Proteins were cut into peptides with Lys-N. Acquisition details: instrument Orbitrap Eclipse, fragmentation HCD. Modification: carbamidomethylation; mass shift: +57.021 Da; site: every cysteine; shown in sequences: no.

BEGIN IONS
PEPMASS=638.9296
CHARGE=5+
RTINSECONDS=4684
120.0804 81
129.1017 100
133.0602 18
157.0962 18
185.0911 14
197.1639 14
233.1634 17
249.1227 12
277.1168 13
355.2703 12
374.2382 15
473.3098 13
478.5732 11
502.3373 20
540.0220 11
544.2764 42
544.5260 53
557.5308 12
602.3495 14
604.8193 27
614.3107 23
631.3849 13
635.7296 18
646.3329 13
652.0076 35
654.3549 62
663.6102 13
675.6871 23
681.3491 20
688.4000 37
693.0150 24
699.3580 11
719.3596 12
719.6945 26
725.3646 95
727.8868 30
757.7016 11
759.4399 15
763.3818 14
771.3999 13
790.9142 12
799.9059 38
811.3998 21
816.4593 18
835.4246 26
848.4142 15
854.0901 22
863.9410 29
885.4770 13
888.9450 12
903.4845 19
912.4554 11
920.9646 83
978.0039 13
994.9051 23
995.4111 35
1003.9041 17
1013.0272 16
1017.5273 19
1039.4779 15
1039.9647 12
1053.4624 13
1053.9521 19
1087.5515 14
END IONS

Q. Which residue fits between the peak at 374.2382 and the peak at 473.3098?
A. They sit 99.0716 apart, and that matches valine (V) (residue mass 99.0684).

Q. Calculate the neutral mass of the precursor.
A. 3189.612 Da, the result of (m/z minus 1.00728) times 5.

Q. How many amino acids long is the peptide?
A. Length: 28 residues.

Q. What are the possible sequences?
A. KLLFEGAGSNPGDKTLEDRFFEHEVKLN
Assignment confidence: secure, 99%

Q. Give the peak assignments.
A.
120.08  immonium F
133.06  y1
355.27  b3
374.24  y3
473.31  y4
478.57  y11^3+
502.34  b4
602.35  y5
631.38  b5
688.40  b6
693.02  y17^3+
699.36  b14-17^2+
725.36  y18^3+
759.44  b7
763.38  y19^3+
811.40  y21^3+
816.46  b8
854.09  y23^3+
885.48  b9-18
888.95  y14^2+
903.48  b9
1017.53  b10
1087.55  y18^2+

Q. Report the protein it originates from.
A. V-type proton ATPase subunit d 1 (ATP6V0D1, P61421), residues 275 to 302.

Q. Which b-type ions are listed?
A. b3, b4, b5, b6, b7, b8, b9 and b10.

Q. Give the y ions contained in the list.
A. y1, y3, y4, y5, y11, y14, y17, y18, y19, y21 and y23.